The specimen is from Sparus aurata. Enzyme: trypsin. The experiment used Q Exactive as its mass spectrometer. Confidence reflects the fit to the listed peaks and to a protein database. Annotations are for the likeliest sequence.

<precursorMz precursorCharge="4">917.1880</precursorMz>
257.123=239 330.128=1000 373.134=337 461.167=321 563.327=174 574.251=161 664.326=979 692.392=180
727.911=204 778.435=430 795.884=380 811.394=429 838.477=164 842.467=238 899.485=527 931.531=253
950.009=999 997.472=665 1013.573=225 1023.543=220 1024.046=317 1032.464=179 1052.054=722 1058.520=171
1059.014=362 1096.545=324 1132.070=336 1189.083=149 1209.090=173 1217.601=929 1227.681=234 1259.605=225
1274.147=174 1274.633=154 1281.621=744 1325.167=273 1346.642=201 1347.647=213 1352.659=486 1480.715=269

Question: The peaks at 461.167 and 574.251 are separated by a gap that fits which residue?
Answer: Subtraction gives 113.084, which matches the residue mass of leucine or isoleucine (L/I) (113.084).

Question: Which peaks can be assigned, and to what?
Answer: 563.327 (y5) | 931.531 (y9) | 1227.681 (y12 +PQA) | 692.392 (y13^2+ +R) | 727.911 (y14^2+ +A) | 778.435 (y15^2+ +T) | 842.467 (y16^2+ +Q) | 899.485 (y17^2+ +N) | 950.009 (y18^2+ +T) | 1023.543 (y19^2+ +F) | 1052.054 (y20^2+ +G) | 1132.070 (y21^2+ +C[Carbamidomethyl]) | 1189.083 (y22^2+ +N) | 1217.601 (y23^2+ +G) | 1274.147 (y24^2+ +L) | 330.128 (b3 +DDV) | 461.167 (b4 +M) | 574.251 (b5 +L) | 1209.090 (y23-NH3^2+) | 1480.715 (y28-H2O^2+) | 1024.046 (y19^2+ M+1)

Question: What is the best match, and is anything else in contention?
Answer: DDVMLNDSQTLGNC[Carbamidomethyl]GFTNQTARPQAPATVGLAFR (prob. 0.99)
Looks chimeric with: IIQQAGQVWFPDSAFK, 2+, precursor 917.98. Ions: 664.326 (y6) | 811.394 (y7) | 838.477 (b8) | 997.472 (y8) | 1096.545 (y9) | 1281.621 (y11) | 1352.659 (y12)